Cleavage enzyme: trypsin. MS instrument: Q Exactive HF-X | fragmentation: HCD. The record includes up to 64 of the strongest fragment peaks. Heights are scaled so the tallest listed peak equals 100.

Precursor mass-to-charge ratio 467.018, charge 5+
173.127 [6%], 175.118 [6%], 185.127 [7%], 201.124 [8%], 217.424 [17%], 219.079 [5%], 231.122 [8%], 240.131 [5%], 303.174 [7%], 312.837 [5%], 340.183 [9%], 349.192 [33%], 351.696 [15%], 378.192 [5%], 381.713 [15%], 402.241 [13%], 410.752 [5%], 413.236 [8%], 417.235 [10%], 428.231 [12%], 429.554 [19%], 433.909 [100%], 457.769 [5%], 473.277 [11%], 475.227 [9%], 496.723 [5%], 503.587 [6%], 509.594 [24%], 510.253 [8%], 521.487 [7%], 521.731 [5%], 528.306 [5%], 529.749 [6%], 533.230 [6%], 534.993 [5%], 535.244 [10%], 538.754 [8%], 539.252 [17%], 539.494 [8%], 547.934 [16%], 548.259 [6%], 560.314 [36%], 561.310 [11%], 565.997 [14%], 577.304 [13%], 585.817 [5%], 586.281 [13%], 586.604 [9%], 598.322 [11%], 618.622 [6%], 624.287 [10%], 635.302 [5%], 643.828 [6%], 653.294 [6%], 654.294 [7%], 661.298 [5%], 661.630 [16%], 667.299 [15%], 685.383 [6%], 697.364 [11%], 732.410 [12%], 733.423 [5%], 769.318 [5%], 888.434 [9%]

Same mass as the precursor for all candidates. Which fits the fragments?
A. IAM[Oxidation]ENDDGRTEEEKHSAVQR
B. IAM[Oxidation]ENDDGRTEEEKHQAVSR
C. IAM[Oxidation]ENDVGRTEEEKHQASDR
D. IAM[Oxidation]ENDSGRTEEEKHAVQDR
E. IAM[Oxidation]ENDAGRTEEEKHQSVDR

A, that is, IAM[Oxidation]ENDDGRTEEEKHSAVQR.

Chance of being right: 0.99
What each peak is: {"y1 +R": 175.118, "y2 +Q": 303.174, "y3 +V": 402.241, "y4 +A": 473.277, "y5 +S": 560.314, "y6 +H": 697.364, "y6++": 349.192, "y7++ +K": 413.236, "y13+++": 509.594, "y14+++ +D": 547.934, "y15+++ +D": 586.281, "y16+++ +N": 624.287, "y17+++ +E": 667.299, "b2 +IA": 185.127, "y6-H2O++": 340.183}